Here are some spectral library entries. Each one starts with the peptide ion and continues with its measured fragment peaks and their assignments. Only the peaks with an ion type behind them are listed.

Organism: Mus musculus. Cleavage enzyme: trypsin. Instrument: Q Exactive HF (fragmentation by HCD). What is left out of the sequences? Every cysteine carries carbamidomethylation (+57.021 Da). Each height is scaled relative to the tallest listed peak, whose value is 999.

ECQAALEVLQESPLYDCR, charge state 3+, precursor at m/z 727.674
175.119	116	y1
183.150	113	int. PL-CO
185.165	72	int. VL-CO
201.124	90	int. EV-CO
211.144	79	int. PL
213.160	84	int. VL
229.118	72	int. EV
242.150	203	int. LQ
243.134	54	int. LE
258.109	186	int. QE
272.070	98	b2-H2O
290.081	63	b2
335.150	579	y2
345.142	60	int. QES
371.193	110	int. LQE
400.130	139	b3-H2O
412.192	223	y6 2+
431.171	53	int. CQAA
450.178	105	y3
471.167	182	b4-H2O
489.235	57	int. PLYD
542.203	202	b5-H2O
560.214	170	b5
575.255	73	y9-H2O 2+
613.241	246	y4
655.286	81	b6-H2O
673.297	136	b6
784.329	90	b7-H2O
802.342	342	b7
823.378	999	y6
901.411	209	b8
910.410	665	y7
1021.441	127	y8-H2O
1039.454	386	y8
1150.488	133	y9-NH3
1167.510	277	y9
Probability: 99%

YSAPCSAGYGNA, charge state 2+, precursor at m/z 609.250
187.072	381	y2-NH3
204.098	412	y2
223.107	241	a2
233.092	999	b2-H2O
244.093	272	y3-NH3
251.103	190	b2
261.120	187	y3
304.130	524	b3-H2O
327.113	192	int. PCS-H2O
345.123	315	int. PCS
416.160	340	int. SAPC
464.178	173	y5-NH3
473.184	151	int. PCSAG
579.224	164	b5
636.244	260	int. PCSAGY
776.303	214	b8-H2O
794.314	328	b8
879.334	164	y9-NH3
896.355	148	y9
Probability: 99%

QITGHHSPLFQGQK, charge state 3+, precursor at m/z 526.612
147.113	423	y1
214.155	413	a2
224.140	126	b2-H2O
225.098	157	int. HS
258.145	192	y2-NH3
276.135	124	int. FQ
296.136	179	int. TGH
315.163	132	y3-NH3
328.668	206	b6-H2O 2+
332.193	219	y3
372.182	258	b7-H2O 2+
372.678	139	b7-NH3 2+
409.232	233	y7 2+
421.203	104	b8-NH3 2+
442.241	112	y4-H2O
443.225	109	y4-NH3
460.252	153	y4
477.744	148	b9-NH3 2+
512.273	150	y9-H2O 2+
519.268	284	b5-H2O
520.607	150	precursor-H2O 3+
521.277	204	y9 2+
589.806	139	y10 2+
607.320	639	y5
657.314	192	b6-NH3
659.839	182	y12-H2O 2+
668.842	176	y12 2+
669.342	184	y12 2+ isotope
720.404	226	y6
744.343	203	b7-NH3
817.457	999	y7
904.489	430	y8
1041.547	142	y9
Probability: 99%

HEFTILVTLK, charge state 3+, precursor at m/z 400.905
147.113	558	y1
173.129	81	int. VT-CO
183.112	134	int. VT-H2O
185.165	251	int. LV-CO
201.124	111	int. VT
213.160	288	int. LV
239.114	154	a2
242.186	78	y2-H2O
249.099	190	b2-H2O
260.198	477	y2
267.109	723	b2
296.197	306	int. LVT-H2O
314.208	238	int. LVT
361.245	868	y3
396.167	446	b3-H2O
414.177	354	b3
442.303	144	y4-H2O
460.313	897	y4
497.215	999	b4-H2O
515.225	689	b4
573.398	716	y5
600.315	85	a5
610.299	441	b5-H2O
628.310	288	b5
Probability: 99%

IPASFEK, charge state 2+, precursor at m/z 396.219
141.102	130	int. PA-CO
147.113	144	y1
169.097	126	int. PA
183.149	84	a2
207.113	31	int. SF-CO
211.144	56	b2
235.108	40	int. SF
238.119	34	int. PAS-H2O
256.129	86	int. PAS
258.145	84	y2-H2O
276.155	76	y2
277.119	44	int. FE
330.672	60	y6-H2O 2+
339.677	999	y6 2+
364.151	25	int. SFE
403.198	39	int. PASF
423.224	90	y3
435.189	29	int. ASFE
510.256	286	y4
532.241	109	int. PASFE
563.285	36	y5-H2O
581.294	494	y5
660.337	53	y6-H2O
678.346	713	y6
Probability: 99%

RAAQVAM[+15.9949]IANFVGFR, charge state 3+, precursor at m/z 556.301
158.093	37	y1-NH3
175.119	156	y1
186.087	52	int. AN
214.124	44	b4 2+
219.080	58	int. AM[+15.9949]
234.124	51	int. NF-CO
262.119	41	int. NF
263.659	111	b5 2+
305.161	33	y2-NH3
322.188	32	y2
332.164	31	int. AM[+15.9949]I
333.157	42	int. ANF
362.183	84	y3-NH3
364.183	32	b7-NH3 2+
372.695	378	b7 2+
379.209	329	y3
399.246	32	a4
427.242	444	b4
429.239	44	b8 2+
461.251	40	y4-NH3
478.278	331	y4
498.315	206	a5
526.310	649	b5
534.968	68	precursor-CH4SO 3+
569.353	113	a6
595.311	42	b11 2+
597.347	834	b6
625.346	267	y5
680.385	170	b7-CH4SO
722.363	107	y6-NH3
739.389	999	y6
744.383	867	b7
793.399	90	y7-NH3
810.427	824	y7
829.472	64	a8
857.468	88	b8
906.484	36	y8-NH3
923.511	358	y8
928.505	46	b9
1006.549	139	y9-CH4SO
1042.546	76	b10
1070.545	49	y9
1077.590	28	y10-CH4SO
Probability: 99%